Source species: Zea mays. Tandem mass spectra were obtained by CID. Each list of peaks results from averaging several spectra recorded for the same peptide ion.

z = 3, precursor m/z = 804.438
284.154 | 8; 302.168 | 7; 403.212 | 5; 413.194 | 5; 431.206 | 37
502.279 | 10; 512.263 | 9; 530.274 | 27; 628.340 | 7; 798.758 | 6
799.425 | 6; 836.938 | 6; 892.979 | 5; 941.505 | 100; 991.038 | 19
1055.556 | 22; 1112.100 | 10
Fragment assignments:
892.979	y14^2
991.038	y16^2 +VP
1055.556	y17^2 +E
1112.100	y18^2 +L
302.168	b3 +STL
431.206	b4 +E
530.274	b5 +V
284.154	b3-18
413.194	b4-18
512.263	b5-18
403.212	a4
502.279	a5
798.758	precursor-17^3
Top hit: STLEVPIFWFIHNEPILLDK, probability 0.90
Elemental formula: C117H175N25O30
Calculated mass: 2410.2937 Da
Bond coverage: 5 of 19